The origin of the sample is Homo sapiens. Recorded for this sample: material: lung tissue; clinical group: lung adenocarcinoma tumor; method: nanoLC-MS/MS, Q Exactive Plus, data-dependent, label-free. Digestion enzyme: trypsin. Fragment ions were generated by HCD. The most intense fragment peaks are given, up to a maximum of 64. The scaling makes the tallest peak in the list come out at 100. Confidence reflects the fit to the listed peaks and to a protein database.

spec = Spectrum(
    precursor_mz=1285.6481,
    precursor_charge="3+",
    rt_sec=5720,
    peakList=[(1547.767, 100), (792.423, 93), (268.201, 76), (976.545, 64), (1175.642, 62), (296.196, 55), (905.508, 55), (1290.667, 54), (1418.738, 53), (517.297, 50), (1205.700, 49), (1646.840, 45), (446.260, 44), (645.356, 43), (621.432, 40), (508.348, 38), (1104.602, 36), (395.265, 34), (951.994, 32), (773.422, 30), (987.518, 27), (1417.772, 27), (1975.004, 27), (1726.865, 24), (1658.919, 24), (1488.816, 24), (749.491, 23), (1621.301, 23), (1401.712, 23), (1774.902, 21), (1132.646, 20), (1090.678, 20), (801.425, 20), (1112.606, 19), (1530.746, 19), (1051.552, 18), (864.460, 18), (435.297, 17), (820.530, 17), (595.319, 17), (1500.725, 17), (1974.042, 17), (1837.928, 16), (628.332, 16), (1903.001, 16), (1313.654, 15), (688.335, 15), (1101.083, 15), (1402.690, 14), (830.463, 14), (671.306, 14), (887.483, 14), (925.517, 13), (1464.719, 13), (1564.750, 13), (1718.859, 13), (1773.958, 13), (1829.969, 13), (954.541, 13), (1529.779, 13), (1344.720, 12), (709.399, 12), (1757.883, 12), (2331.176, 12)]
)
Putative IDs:
1. [+43.0058]-M[+15.9949]LVVLLQANRDPDAGIDEAQVEQDAQALFQAGELK (prob. 0.99)
Formula: C165H268N46O58S
Monoisotopic mass: 3853.9156 Da
Error: +1.8 ppm
Matched intensity: 45%
Bond coverage: 14 of 34
Species: Homo sapiens
Observed mass: 3853.922 Da
Stretches of unproven order: M1-V3, V4-A19, G32-K35
Ions assigned: 446.260 y4 | 517.297 y5 +A | 645.356 y6 +Q | 792.423 y7 +F | 905.508 y8 +L | 976.545 y9 +A | 1104.602 y10 +Q | 1175.642 y11 +A | 1290.667 y12 +D | 1418.738 y13 +Q | 1547.767 y14 +E | 1646.840 y15 +V | 1774.902 y16 +Q | 1726.865 y32^2 | 628.332 y6-NH3 | 1401.712 y13-NH3 | 1530.746 y14-NH3 | 1757.883 y16-NH3